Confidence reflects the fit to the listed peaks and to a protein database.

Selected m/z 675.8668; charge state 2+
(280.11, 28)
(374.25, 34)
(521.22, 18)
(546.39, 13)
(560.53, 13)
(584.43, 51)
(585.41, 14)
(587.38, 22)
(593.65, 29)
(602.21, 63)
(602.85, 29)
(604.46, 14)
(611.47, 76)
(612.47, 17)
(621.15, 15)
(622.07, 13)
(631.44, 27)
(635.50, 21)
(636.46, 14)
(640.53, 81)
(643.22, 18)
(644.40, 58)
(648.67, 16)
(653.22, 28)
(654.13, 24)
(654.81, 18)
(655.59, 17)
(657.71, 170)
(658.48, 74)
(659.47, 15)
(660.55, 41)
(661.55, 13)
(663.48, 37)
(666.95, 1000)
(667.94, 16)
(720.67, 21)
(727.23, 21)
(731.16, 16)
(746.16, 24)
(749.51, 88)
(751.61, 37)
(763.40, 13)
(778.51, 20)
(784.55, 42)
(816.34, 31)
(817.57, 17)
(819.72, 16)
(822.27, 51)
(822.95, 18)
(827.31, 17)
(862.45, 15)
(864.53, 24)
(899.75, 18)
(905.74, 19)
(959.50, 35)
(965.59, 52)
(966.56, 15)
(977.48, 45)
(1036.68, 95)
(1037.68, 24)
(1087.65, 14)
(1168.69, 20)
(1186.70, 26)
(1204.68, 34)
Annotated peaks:
374.25  y3
749.51  y6
864.53  y7
965.59  y8
1036.68  y9
611.47  y10++
977.48  b8
959.50  b8-H2O
1186.70  b10-H2O
666.95  parent-H2O++
966.56  y8 isotope
1037.68  y9 isotope
Top hit: EK[Carbamidomethyl]ATDFIDKVK [tentative, 55%]; or [Carbamidomethyl]-EKATDFIDKVK [doubtful, 15%]; or another sequence or form [doubtful, 30%]
Neutral mass: 1349.719 Da

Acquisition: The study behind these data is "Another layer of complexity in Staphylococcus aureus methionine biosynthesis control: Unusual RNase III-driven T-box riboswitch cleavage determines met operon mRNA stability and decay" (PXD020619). Species: Staphylococcus aureus subsp. aureus str. Newman. Sample details: strain: Newman; material: cells; medium: chemically defined medium without methionine; treatment: methionine addition after methionine deprivation; dose: 10 mM methionine; time: 60 min after methionine addition; method: Orbitrap Elite, label-free. Peptides were produced with trypsin as the protease. Fragmentation used: CID. Fragment m/z values are accurate only to about 0.5.